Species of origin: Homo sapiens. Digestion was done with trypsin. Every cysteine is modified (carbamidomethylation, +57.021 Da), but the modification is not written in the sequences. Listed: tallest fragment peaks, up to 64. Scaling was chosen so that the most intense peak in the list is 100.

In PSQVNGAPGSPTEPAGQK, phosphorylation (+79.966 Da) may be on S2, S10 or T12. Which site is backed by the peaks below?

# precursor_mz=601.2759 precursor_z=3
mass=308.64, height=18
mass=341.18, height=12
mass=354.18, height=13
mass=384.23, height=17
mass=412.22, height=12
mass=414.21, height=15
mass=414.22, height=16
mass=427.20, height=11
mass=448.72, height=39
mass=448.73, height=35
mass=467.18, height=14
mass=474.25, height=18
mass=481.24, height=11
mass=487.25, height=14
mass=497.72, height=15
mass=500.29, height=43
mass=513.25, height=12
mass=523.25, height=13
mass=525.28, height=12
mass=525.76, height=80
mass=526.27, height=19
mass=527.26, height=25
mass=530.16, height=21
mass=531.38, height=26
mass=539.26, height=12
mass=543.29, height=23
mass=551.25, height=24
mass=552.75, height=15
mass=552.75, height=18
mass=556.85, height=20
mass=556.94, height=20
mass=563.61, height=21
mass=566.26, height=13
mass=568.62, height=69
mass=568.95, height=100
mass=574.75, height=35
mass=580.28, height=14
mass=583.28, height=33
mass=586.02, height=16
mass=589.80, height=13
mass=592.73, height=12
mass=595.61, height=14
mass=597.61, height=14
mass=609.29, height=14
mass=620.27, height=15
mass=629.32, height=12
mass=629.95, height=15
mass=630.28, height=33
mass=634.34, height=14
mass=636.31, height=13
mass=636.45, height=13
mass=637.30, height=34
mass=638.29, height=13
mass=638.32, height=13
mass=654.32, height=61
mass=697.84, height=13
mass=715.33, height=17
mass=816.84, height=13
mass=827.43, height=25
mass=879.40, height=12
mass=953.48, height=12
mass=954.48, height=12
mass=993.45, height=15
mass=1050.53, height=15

Putting the modification on S10 matches y8 2+ at 414.22 and y8 at 827.43; putting it on T12 does not. Looking at y11 2+ at 574.75, b6 at 583.28 and b7 at 654.32, the match is with S10, not with S2. The site is S10, that is, PSQVNGAPGS[Phospho]PTEPAGQK.

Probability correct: 0.99
Ions assigned:
ion	m/z
prec-H3PO4 3+ M+1	568.95
y11-H3PO4 2+	525.76
prec-H3PO4 3+	568.62
b7	654.32
y5	500.29
y9-H3PO4 2+	448.72
y11 2+	574.75
b7-NH3	637.30
b6	583.28
y8	827.43
b5	526.27
a4	384.23
y8 2+	414.22
y9 2+	497.72
y11-H3PO4	1050.53
b6-NH3	566.26
y13-H3PO4 2+	589.80
b7-H2O	636.31
internal-PAGQ	354.18
y6	629.32
b4	412.22
y10-H3PO4	953.48